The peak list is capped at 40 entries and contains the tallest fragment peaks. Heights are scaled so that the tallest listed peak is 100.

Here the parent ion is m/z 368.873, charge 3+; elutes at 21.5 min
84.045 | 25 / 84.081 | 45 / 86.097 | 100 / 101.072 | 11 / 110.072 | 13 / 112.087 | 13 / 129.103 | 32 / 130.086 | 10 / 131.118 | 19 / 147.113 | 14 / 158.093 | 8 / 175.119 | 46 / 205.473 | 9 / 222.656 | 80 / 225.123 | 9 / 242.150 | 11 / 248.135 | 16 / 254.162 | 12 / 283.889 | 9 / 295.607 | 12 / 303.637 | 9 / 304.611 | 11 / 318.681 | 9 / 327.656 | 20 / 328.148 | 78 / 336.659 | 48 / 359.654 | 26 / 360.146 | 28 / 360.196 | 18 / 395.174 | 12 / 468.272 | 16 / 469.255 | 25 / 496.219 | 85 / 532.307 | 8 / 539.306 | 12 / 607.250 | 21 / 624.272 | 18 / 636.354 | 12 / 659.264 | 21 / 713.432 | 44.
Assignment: RPSQPAVH[Carbamidomethyl]R
Confidence: medium, 75%
Competing matches: something unlisted, very low, 25%
Precursor neutral mass: 1103.597 Da
Annotation:
y1 175.119
y3 468.272
y4 539.306
y5 636.354
y5(2+) 318.681
b2 254.162
b4 469.255
y1-NH3 158.093
b7-NH3(2+) 360.196
imm(Q-NH3) 84.045
imm(Q) 101.072
imm(H) 110.072
imm(R-NH3) 112.087

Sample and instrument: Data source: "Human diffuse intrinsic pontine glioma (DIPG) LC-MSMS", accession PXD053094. The analysed material came from Homo sapiens. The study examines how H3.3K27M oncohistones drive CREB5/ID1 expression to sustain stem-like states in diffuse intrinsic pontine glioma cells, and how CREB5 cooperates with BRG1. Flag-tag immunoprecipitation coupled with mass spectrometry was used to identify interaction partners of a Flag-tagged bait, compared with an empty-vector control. Conditions of this sample: material: anti-Flag immunoprecipitate from whole-cell lysate; extract: Flag affinity pull-down, SDS-PAGE gel bands. Protease used: trypsin. For these measurements the instrument was Q Exactive HF and fragmentation was done by HCD.